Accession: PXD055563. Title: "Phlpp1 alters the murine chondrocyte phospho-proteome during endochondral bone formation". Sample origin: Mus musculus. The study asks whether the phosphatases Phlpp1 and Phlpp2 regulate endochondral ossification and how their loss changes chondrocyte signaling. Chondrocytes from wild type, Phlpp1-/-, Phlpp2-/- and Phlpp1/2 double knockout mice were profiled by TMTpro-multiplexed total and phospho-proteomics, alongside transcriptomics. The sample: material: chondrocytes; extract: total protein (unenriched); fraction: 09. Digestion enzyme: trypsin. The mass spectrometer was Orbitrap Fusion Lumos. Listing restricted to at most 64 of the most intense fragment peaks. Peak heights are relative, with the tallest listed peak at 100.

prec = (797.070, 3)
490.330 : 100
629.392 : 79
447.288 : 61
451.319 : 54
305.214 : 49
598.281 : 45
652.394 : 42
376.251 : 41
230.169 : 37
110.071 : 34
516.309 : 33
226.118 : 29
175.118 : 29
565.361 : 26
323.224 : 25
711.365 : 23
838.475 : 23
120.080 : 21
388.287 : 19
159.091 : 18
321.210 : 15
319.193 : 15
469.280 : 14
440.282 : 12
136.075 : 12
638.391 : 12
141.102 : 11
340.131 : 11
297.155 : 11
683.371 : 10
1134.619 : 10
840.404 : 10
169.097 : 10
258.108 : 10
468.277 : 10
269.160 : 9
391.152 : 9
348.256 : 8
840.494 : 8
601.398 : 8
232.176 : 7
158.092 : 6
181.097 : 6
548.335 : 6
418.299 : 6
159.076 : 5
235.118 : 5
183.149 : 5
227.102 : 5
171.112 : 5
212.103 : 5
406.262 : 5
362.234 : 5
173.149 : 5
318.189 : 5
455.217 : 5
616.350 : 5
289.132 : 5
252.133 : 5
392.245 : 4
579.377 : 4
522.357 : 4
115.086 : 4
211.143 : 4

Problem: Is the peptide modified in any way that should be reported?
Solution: Yes, list a TMTpro tag on the N-terminus, trioxidation on C3 and a TMTpro tag on K17.

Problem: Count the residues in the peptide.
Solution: Residues: 17.

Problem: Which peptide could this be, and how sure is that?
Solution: {"[+304.2071]-AAC[+47.9847]LESAQEPAGAWSNK[+304.2071]": "highly likely"}

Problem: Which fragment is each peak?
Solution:
447.288  b2
451.319  y1
305.214  tag ion
598.281  b3
652.394  y3
376.251  b1
226.118  internal PAG
565.361  y2
711.365  b4
838.475  y4
159.091  immonium W
297.155  internal PAGA
683.371  a4
1134.619  y8
840.404  b5
348.256  a1
548.335  y2-NH3
318.189  y3-NH3++

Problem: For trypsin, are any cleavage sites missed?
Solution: Missed sites: 0.

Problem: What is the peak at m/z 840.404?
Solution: Peak at m/z 840.404, assigned b5: the first 5 residues (AACLE), charge 1+.

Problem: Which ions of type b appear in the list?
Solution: b1, b2, b3, b4 and b5.

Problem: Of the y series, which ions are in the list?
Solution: y1, y2, y3, y4 and y8.